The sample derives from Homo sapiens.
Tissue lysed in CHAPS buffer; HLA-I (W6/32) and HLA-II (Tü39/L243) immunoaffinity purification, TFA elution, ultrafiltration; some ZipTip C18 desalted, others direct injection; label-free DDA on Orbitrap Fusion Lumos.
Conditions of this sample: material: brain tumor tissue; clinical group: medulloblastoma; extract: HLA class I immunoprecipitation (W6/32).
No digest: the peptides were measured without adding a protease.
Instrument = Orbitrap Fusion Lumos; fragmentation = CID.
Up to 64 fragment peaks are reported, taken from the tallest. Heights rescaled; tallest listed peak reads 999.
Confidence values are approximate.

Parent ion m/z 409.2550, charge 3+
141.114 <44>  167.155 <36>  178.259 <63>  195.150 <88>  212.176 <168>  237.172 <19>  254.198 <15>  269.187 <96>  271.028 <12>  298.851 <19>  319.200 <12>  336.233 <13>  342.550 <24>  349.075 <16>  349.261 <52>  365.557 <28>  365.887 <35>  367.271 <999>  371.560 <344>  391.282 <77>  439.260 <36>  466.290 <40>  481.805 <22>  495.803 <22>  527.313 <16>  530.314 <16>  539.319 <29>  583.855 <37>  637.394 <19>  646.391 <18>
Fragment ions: y(6) 646.391 | b(6) 637.394 | b(6)^2 319.200 | b(4)-NH3 466.290 | b(8)-NH3^2 439.260 | b(9)-NH3^2 495.803 | b(10)-NH3^2 539.319
Possible identities: {"RRLGPGTRLSL": "low, 60%"}
Neutral mass: 1224.743 Da